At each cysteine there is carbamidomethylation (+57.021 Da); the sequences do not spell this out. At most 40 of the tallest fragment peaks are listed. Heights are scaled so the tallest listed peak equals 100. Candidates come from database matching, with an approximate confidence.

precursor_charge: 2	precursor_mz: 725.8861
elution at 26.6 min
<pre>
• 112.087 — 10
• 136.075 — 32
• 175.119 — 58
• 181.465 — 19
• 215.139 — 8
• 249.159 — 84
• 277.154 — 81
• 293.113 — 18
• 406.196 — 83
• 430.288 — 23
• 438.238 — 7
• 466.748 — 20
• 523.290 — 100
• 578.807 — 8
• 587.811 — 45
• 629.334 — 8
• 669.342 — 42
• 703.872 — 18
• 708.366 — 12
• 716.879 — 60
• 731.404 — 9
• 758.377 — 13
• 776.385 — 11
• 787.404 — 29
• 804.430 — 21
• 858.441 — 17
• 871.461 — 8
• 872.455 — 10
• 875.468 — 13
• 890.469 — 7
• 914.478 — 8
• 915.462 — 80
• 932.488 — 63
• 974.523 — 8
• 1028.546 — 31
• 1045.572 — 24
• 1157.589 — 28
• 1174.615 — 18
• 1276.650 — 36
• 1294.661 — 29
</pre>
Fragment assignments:
* 112.087 = imm R-NH3
* 136.075 = imm Y
* 175.119 = y1
* 249.159 = a2
* 277.154 = b2
* 293.113 = int YE
* 406.196 = b3
* 430.288 = y3
* 438.238 = y8^2
* 466.748 = y9^2
* 523.290 = y10^2
* 578.807 = y11-H2O^2
* 587.811 = y11^2
* 629.334 = b6-H2O
* 669.342 = y12^2
* 716.879 = prec-H2O^2
* 787.404 = b8-H2O
* 804.430 = y7
* 858.441 = y8-NH3
* 875.468 = y8
* 914.478 = y9-H2O
* 915.462 = y9-NH3
* 932.488 = y9
* 1028.546 = y10-NH3
* 1045.572 = y10
* 1157.589 = y11-NH3
* 1174.615 = y11
* 1276.650 = b12
Top hit: LYEIGAGTSEVRR
P(correct): 0.99
Mods: none
Calculated monoisotopic mass: 1449.7576 Da
Error: +0.0 ppm
Matched intensity: 87%
Bond coverage: 8 of 12
Species: Homo sapiens

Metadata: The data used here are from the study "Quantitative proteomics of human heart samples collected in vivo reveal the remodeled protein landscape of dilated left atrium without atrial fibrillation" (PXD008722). Sampled organism(s): Homo sapiens. Conditions of this sample: material: right atrium biopsy; clinical group: mitral valve regurgitation; fraction: 11. Enzyme: trypsin. These are HCD spectra acquired on Q Exactive.